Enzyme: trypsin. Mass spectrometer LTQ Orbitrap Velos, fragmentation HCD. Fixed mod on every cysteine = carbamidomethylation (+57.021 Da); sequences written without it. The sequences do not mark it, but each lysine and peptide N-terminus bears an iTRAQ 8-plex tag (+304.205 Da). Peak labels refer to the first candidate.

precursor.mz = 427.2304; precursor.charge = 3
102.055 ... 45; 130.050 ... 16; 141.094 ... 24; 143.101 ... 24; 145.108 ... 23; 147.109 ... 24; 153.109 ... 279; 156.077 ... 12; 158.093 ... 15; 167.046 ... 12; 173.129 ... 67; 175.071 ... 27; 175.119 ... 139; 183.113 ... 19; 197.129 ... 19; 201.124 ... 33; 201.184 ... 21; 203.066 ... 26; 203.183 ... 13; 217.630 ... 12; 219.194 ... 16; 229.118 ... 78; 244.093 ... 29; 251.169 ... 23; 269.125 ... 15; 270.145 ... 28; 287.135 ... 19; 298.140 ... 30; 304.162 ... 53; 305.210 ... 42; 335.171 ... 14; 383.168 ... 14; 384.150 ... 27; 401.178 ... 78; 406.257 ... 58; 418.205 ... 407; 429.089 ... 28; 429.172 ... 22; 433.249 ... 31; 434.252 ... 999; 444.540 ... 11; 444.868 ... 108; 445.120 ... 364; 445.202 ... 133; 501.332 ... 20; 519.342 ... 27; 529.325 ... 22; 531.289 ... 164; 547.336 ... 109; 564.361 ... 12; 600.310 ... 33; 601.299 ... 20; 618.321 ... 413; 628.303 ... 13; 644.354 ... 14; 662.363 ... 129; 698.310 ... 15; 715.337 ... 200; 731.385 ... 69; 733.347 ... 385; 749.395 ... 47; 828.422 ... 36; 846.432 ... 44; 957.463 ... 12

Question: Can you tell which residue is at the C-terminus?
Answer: R, that is, arginine.

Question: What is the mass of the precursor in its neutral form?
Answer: A neutral mass of 1278.669 Da follows from (m/z − 1.00728) × 3.

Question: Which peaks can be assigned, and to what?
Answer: y1+ (175.119); y2+ (304.162); y3+ (418.205); y4+ (531.289); y5+ (618.321); y6+ (733.347); y7+ (846.432); b1+ (434.252); b2+ (547.336); b3+ (662.363); b4+ (749.395); y1-NH3+ (158.093); y2-NH3+ (287.135); y3-NH3+ (401.178); y5-H2O+ (600.310); y5-NH3+ (601.299); y6-H2O+ (715.337); y7-H2O+ (828.422); b2-H2O+ (529.325); b3-H2O+ (644.354); b4-H2O+ (731.385); a1+ (406.257); a2+ (519.342); internal-SL-CO (173.129); internal-DS-CO (175.071); internal-SL-H2O (183.113); internal-SL (201.124); internal-DS (203.066); internal-ID (229.118); internal-NE (244.093); Imm-E (102.055); whole tag (305.210)

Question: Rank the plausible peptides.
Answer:
1) EIDSLNER (very high)

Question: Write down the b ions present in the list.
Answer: b1, b2, b3 and b4.

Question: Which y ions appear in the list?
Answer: y1, y2, y3, y4, y5, y6 and y7.

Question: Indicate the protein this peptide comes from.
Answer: WD repeat-containing protein 37 (Wdr37, A0ABK0LE87, Rattus norvegicus), residues 82 to 89.

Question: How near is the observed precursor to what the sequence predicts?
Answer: Theory gives m/z 427.2314; the error is then -2.2 ppm.